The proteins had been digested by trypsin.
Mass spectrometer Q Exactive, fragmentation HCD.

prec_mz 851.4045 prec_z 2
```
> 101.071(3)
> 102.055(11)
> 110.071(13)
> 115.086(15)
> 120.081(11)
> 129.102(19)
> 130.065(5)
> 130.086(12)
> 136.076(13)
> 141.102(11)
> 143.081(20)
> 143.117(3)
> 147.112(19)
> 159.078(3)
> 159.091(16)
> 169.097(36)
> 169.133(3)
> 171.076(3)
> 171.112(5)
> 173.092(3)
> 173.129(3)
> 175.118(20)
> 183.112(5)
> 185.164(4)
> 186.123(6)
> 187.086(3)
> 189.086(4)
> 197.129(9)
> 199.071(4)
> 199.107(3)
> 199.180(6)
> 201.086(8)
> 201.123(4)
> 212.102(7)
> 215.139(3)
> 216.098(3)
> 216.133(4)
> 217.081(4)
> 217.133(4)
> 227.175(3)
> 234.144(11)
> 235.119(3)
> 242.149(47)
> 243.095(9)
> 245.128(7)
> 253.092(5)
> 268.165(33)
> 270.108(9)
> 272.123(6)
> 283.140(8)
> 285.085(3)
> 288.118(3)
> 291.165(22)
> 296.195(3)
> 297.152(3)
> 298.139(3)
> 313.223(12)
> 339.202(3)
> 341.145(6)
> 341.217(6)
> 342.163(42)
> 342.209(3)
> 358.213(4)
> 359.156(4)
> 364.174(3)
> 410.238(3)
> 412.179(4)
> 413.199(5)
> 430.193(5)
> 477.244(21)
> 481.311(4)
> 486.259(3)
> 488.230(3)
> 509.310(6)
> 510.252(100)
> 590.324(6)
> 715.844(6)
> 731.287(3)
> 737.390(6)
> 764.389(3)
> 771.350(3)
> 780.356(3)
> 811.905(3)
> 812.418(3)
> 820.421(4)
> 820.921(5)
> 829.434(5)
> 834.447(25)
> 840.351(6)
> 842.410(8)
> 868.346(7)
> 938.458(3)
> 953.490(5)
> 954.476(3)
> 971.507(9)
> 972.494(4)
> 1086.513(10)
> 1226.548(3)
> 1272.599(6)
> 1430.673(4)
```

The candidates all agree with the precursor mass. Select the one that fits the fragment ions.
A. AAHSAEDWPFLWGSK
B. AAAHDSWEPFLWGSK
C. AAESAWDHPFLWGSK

The answer is C. Matching b and y ions: 10 for A, 10 for B and 19 for C.

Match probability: 0.99
Identified fragments: 147.112 y1 +K, 234.144 y2 +S, 291.165 y3 +G, 477.244 y4 +W, 590.324 y5 +L, 737.390 y6 +F, 834.447 y7 +P, 971.507 y8 +H, 486.259 y8++, 1272.599 y10 +WD, 1430.673 y12 +SA, 715.844 y12++, 780.356 y13++ +E, 143.081 b2 +AA, 272.123 b3 +E, 359.156 b4 +S, 430.193 b5 +A, 731.287 b7 +WD, 868.346 b8 +H, 129.102 y1-H2O, 130.086 y1-NH3, 216.133 y2-H2O, 953.490 y8-H2O, 954.476 y8-NH3, 771.350 y13-H2O++, 341.145 b4-H2O, 412.179 b5-H2O, 115.086 a2, 842.410 p-H2O++, 270.108 internal-AES-H2O, 288.118 internal-AES, 358.213 internal-PFL, 102.055 imm. E, 110.071 imm. H, 120.081 imm. F, 159.091 imm. W